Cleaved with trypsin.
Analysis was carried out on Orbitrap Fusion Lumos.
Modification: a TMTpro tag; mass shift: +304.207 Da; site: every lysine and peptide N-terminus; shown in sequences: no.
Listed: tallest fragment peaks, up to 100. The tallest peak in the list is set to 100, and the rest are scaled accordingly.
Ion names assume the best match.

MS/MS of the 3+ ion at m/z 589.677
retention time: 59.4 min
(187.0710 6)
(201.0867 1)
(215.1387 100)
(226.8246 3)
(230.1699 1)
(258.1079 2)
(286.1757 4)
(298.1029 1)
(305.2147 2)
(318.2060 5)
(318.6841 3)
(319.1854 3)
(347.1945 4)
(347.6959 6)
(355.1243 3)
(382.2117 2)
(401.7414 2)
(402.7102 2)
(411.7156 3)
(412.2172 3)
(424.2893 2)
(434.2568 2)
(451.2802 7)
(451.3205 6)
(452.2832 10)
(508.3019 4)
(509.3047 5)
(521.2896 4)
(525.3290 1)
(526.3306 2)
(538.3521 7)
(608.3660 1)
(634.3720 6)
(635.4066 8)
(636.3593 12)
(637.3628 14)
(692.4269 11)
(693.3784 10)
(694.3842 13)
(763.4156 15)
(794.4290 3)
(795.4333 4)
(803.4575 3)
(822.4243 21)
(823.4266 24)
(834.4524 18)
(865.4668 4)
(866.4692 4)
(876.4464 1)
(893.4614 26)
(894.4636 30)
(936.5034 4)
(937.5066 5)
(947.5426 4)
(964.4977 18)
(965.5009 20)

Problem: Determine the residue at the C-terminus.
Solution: K, lysine.

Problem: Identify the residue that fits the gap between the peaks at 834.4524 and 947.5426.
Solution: The peaks are 113.0902 apart, matching leucine or isoleucine (L/I) with residue mass 113.0841.

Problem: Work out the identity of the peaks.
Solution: [(451.32, "y1"), (538.35, "y2"), (635.41, "y3"), (318.21, "y3(2+)"), (692.43, "y4"), (434.26, "b1"), (521.29, "b2"), (634.37, "b3"), (763.42, "b4"), (834.45, "b5"), (947.54, "b6"), (803.46, "y5-17"), (401.74, "y5-18(2+)"), (305.21, "whole tag")]

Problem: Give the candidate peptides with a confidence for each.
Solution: ESLEALQGPSK (99%)

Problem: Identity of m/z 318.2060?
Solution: For m/z 318.2060, the assignment is y3(2+): the last 3 residues (PSK), charge 2+.

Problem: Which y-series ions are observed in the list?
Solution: y1, y2, y3 and y4.

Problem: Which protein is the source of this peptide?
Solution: Malate dehydrogenase (mdh, Q6MM15), residues 307 to 317.

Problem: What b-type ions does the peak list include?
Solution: b1, b2, b3, b4, b5 and b6.